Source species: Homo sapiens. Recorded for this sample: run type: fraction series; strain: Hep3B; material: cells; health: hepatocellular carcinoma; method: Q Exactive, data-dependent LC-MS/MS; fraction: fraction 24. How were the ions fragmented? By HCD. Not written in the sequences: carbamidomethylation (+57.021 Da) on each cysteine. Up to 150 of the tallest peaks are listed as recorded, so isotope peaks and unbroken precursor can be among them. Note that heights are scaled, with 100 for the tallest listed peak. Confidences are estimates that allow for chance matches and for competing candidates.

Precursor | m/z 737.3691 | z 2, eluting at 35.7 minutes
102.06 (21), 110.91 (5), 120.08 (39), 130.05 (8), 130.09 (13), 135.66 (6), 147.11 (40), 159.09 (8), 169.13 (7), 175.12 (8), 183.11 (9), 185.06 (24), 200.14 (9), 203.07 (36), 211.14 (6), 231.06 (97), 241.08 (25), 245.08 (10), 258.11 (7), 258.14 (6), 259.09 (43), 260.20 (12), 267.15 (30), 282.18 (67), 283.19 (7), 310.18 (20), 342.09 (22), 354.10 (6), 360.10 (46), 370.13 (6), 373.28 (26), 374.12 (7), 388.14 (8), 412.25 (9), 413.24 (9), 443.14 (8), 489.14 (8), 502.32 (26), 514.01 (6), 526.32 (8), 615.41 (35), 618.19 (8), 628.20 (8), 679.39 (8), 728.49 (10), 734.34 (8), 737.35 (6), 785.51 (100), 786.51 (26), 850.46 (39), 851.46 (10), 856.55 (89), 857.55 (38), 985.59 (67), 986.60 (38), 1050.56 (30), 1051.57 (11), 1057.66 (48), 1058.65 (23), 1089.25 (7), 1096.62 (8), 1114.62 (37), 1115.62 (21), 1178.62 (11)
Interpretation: DDEEEAGLLELLK (prob. 99%)
Modified residues: none; Molecular formula: C63H104N14O26; Error: -0.7 ppm; Protein: Exportin-2 (CSE1L, P55060); Protein's organism: Homo sapiens; Measured neutral mass: 1472.724 Da
Ion assignments: 102.06: E immonium, 130.09: y1-NH3, 147.11: y1, 203.07: a2, 231.06: b2, 241.08: internal EE-H2O, 245.08: internal DE, 259.09: internal EE, 260.20: y2, 342.09: b3-H2O, 360.10: b3, 370.13: internal EEE-H2O, 373.28: y3, 374.12: internal DEE, 388.14: internal EEE, 413.24: internal GLLE, 489.14: b4, 502.32: y4, 615.41: y5, 618.19: b5, 728.49: y6, 785.51: y7, 786.51: y7 iso1, 856.55: y8, 857.55: y8 iso1, 985.59: y9, 986.60: y9 iso1, 1096.62: y10-H2O, 1114.62: y10, 1115.62: y10 iso1